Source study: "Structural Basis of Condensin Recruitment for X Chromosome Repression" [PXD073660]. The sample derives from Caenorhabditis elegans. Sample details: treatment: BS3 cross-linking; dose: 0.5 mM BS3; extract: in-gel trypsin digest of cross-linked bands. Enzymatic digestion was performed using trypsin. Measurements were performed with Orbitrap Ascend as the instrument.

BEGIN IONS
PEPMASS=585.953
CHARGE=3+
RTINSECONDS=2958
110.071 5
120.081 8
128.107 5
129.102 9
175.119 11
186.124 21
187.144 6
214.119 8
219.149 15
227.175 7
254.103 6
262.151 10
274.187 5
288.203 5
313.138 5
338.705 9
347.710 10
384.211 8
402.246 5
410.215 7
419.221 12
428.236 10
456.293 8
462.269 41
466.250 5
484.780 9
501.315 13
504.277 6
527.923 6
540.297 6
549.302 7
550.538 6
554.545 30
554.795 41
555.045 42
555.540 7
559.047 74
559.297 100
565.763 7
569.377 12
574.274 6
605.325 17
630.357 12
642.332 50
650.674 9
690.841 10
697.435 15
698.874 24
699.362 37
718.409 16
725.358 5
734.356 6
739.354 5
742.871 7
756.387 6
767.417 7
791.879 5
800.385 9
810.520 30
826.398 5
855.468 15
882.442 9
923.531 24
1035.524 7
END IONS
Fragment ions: 110.071 = imm. H | 175.119 = y1 | 262.151 = y2 | 428.236 = y7 2+ | 484.780 = y8 2+ | 504.277 = y4 | 540.297 = y9-H2O 2+ | 549.302 = y9 2+ | 605.325 = y5 | 642.332 = y11 2+ | 690.841 = y12-NH3 2+ | 718.409 = y6 | 734.356 = y13-NH3 2+ | 739.354 = b13-NH3 2+ | 742.871 = y13 2+ | 800.385 = y14 2+ | 855.468 = y7
Shortlist:
1. RDSNGEEIHLTLESR - highly likely, 90%
Elemental formula: C71H118N24O28
Calculated mass: 1754.8547 Da
Share of listed intensity explained: 21%
Backbone bonds with an ion: 11 of 14
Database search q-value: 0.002
Species: Caenorhabditis elegans
Specificity: one end was not made by the enzyme
Order not shown by the fragments: S3-N4, G5-E6, L12-E13